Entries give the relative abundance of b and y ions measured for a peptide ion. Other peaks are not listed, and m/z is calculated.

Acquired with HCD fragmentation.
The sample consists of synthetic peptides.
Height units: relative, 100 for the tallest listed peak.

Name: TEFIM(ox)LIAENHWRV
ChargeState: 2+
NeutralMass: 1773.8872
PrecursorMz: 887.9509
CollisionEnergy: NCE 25
mz_values: [231.098, 274.187, 378.166, 460.267, 597.326, 638.285, 642.830, 699.372, 711.369, 751.370, 772.906, 829.411, 840.411, 864.454, 911.448, 1024.532, 1137.616, 1284.652]
intensity_values: [20, 19, 38, 36, 21, 17, 22, 19, 19, 19, 51, 31, 28, 16, 100, 52, 31, 28]
annotation: ["b2+", "y2+", "b3+", "y3+", "y4+", "b5+", "y10++", "y11++", "y5+", "b6+", "y12++", "b13++", "y6+", "b7+", "y7+", "y8+", "y9+", "y10+"]

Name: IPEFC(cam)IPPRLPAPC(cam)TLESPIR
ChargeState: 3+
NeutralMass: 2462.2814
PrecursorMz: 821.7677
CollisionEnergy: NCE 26
mz_values: [175.119, 211.144, 340.187, 472.288, 487.255, 536.776, 555.792, 601.330, 647.286, 696.379, 755.414, 760.370, 803.940, 815.462, 852.467, 909.009, 989.024, 1062.558, 1072.546, 1127.080, 1175.606, 1240.635, 1391.750]
intensity_values: [1, 6, 6, 4, 3, 7, 1, 1, 13, 1, 1, 8, 4, 2, 100, 16, 23, 19, 3, 18, 5, 1, 1]
annotation: ["y1+", "b2+", "b3+", "y4+", "b4+", "y9++", "b9++", "y5+", "b5+", "b12++", "y13++", "b6+", "y14++", "y7+", "y15++", "y16++", "y17++", "y18++", "y9+", "y19++", "y20++", "y11+", "b12+"]

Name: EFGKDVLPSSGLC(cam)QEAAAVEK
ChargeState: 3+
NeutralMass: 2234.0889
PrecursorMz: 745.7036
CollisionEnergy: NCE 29
mz_values: [147.113, 276.155, 277.118, 338.669, 375.224, 395.211, 443.737, 446.261, 487.253, 503.237, 517.298, 559.779, 577.262, 588.290, 588.335, 631.806, 676.330, 717.378, 723.848, 780.390, 789.414, 824.388, 845.436, 973.499, 980.478, 1005.467, 1060.531, 1117.552, 1118.551, 1175.573, 1230.636, 1262.604, 1349.637, 1390.667, 1446.689]
intensity_values: [27, 31, 4, 10, 20, 27, 13, 37, 7, 40, 38, 9, 13, 24, 52, 8, 24, 61, 92, 17, 59, 4, 58, 10, 6, 100, 16, 38, 24, 35, 17, 14, 9, 8, 5]
annotation: ["y1+", "y2+", "b2+", "b6++", "y3+", "b7++", "b8++", "y4+", "b9++", "y9++", "y5+", "y10++", "b5+", "y11++", "y6+", "y12++", "b6+", "y7+", "y14++", "y15++", "b7+", "b15++", "y8+", "b9+", "b19++", "y9+", "b10+", "b11+", "y10+", "y11+", "b12+", "y12+", "y13+", "b13+", "y14+"]